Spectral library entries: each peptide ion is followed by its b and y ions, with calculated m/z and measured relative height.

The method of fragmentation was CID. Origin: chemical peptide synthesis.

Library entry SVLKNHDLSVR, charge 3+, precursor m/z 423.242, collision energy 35
175.1190, int 200 "y1"
187.1077, int 1400 "b2"
300.1918, int 200 "b3"
340.1979, int 1000 "b6++"
361.2194, int 3000 "y3"
363.6983, int 300 "y6++"
397.7114, int 3200 "b7++"
454.2534, int 300 "b8++"
474.3035, int 2300 "y4"
484.7672, int 1200 "y8++"
541.3093, int 9999 "y9++"
542.3297, int 7201 "b5"
589.3304, int 1600 "y5"
590.8435, int 500 "y10++"
726.3893, int 200 "y6"
840.4323, int 400 "y7"

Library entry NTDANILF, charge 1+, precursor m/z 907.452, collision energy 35
402.1619, int 375 "b4"
506.2973, int 250 "y4"
516.2049, int 1250 "b5"
577.3344, int 500 "y5"
629.2889, int 9999 "b6"
692.3614, int 250 "y6"
742.3730, int 7001 "b7"
793.4091, int 250 "y7"

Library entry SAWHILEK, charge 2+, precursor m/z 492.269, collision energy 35
147.1128, int 400 "y1"
159.0764, int 1500 "b2"
276.1554, int 700 "y2"
320.1949, int 200 "y5++"
345.1557, int 400 "b3"
389.2395, int 1200 "y3"
413.2345, int 9999 "y6++"
419.2163, int 100 "b7++"
448.7531, int 1400 "y7++"
482.2146, int 1600 "b4"
502.3235, int 1400 "y4"
595.2987, int 1100 "b5"
639.3824, int 3899 "y5"
708.3828, int 1000 "b6"
825.4617, int 2400 "y6"
837.4254, int 1500 "b7"

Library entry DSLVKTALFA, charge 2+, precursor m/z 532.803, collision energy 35
237.1234, int 2666 "y2"
316.1503, int 1333 "b3"
350.2074, int 666 "y3"
414.7449, int 666 "b8++"
415.2187, int 3000 "b4"
431.7735, int 1000 "y8++"
488.2791, int 9999 "b9++"
522.2922, int 333 "y5"
650.3872, int 3999 "y6"
715.3985, int 1000 "b7"
749.4556, int 3000 "y7"
828.4825, int 6332 "b8"
862.5397, int 1000 "y8"
975.5510, int 666 "b9"

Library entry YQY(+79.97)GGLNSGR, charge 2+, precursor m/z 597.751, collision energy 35
175.1190, int 200 "y1"
232.1404, int 400 "y2"
292.1292, int 2199 "b2"
302.1641, int 100 "y6++"
319.1725, int 1300 "y3"
330.6748, int 200 "y7++"
433.2154, int 1999 "y4"
452.1896, int 200 "y8++"
516.2189, int 1800 "y9++"
535.1588, int 2800 "b3"
546.2994, int 800 "y5"
592.1803, int 200 "b4"
603.3209, int 500 "y6"
649.2018, int 200 "b5"
660.3423, int 3798 "y7"
762.2858, int 500 "b6"
876.3287, int 500 "b7"
903.3720, int 9999 "y8"
963.3608, int 300 "b8"
1020.3823, int 300 "b9"
1031.4305, int 100 "y9"

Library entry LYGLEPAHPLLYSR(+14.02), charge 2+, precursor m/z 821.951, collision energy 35
277.1547, int 200 "b2"
334.1761, int 900 "b3"
439.2299, int 300 "y3"
441.2294, int 200 "b8++"
447.2602, int 200 "b4"
450.2585, int 300 "y7++"
485.7771, int 100 "y8++"
534.3035, int 1899 "y9++"
552.3140, int 300 "y4"
576.3028, int 700 "b5"
598.8248, int 500 "y10++"
655.3668, int 300 "y11++"
665.3981, int 100 "y5"
673.3555, int 600 "b6"
683.8775, int 1600 "y12++"
684.3715, int 1300 "b12++"
744.3926, int 300 "b7"
762.4509, int 4299 "y6"
765.4092, int 900 "y13++"
881.4516, int 1899 "b8"
899.5098, int 1100 "y7"
970.5469, int 400 "y8"
1067.5996, int 9999 "y9"
1091.5884, int 200 "b10"
1196.6422, int 1300 "y10"
1204.6725, int 300 "b11"
1366.7478, int 200 "y12"
1367.7358, int 300 "b12"
1454.7678, int 100 "b13"

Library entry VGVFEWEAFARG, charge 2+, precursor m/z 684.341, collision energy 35
232.1404, int 300 "y2"
256.1656, int 500 "b3"
303.1775, int 1000 "y3"
325.6665, int 200 "y6++"
403.2340, int 500 "b4"
418.7061, int 200 "y7++"
450.2459, int 2199 "y4"
483.2274, int 400 "y8++"
521.2831, int 2700 "y5"
532.2766, int 1000 "b5"
556.7616, int 900 "y9++"
606.2958, int 800 "y10++"
634.8066, int 900 "y11++"
646.8248, int 9999 "b11++"
650.3256, int 3000 "y6"
718.3559, int 1000 "b6"
836.4050, int 4099 "y7"
847.3985, int 1000 "b7"
918.4356, int 1300 "b8"
965.4476, int 2800 "y8"
1065.5040, int 800 "b9"
1112.5160, int 2400 "y9"
1136.5411, int 600 "b10"

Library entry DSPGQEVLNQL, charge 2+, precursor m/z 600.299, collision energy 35
203.0663, int 200 "b2"
260.1605, int 1000 "y2"
300.1190, int 200 "b3"
357.1405, int 1200 "b4"
374.2034, int 3999 "y3"
485.1991, int 2800 "b5"
487.2875, int 9999 "y4"
586.3559, int 4699 "y5"
614.2416, int 2800 "b6"
713.3101, int 6401 "b7"
715.3985, int 2700 "y6"
826.3941, int 5600 "b8"
843.4570, int 500 "y7"
900.4785, int 300 "y8"
940.4371, int 2500 "b9"
997.5313, int 400 "y9"
1068.4956, int 1300 "b10"

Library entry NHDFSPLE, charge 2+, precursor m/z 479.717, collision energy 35
148.0604, int 2400 "y1"
261.1445, int 500 "y2"
349.6483, int 3200 "b6++"
358.1973, int 5097 "y3"
367.1360, int 100 "b3"
406.1903, int 2700 "b7++"
422.6954, int 2600 "y7++"
445.2293, int 600 "y4"
514.2045, int 700 "b4"
601.2365, int 5497 "b5"
698.2892, int 500 "b6"
811.3734, int 9999 "b7"